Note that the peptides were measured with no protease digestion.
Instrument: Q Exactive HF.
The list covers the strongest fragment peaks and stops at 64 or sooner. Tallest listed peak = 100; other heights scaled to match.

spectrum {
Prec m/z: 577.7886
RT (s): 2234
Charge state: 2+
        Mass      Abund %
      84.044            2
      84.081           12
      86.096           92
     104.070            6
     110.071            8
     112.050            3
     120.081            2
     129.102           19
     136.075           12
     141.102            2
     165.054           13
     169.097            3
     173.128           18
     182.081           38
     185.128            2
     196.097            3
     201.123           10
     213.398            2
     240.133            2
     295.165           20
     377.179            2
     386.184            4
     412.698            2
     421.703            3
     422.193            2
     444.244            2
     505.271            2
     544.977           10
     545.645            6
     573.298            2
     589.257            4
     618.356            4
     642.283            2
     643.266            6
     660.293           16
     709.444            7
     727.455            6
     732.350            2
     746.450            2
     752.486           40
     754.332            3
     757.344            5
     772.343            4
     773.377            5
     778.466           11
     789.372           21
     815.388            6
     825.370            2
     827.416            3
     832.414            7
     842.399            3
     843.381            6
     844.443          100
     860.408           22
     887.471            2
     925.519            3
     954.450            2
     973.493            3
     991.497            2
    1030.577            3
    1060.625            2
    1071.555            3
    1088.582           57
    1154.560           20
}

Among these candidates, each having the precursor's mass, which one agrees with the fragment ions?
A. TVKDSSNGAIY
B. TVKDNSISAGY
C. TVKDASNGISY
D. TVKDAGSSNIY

Final answer: A, TVKDSSNGAIY. Compare the matched b and y ions: 9 for A, 5 for B, 6 for C and 7 for D.

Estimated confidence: very high, 99%
Ion assignments:
84.081	Imm-K-17
86.096	Imm-L/I
136.075	Imm-Y
173.128	a(2)
182.081	y(1)
201.123	b(2)
295.165	y(2)
386.184	b(8)-18^2+
421.703	b(9)-18^2+
422.193	b(9)-17^2+
444.244	b(4)
732.350	b(7)
772.343	b(8)-17
789.372	b(8)
832.414	a(9)
842.399	b(9)-18
843.381	b(9)-17
860.408	b(9)
954.450	y(9)
973.493	b(10)
1154.560	parent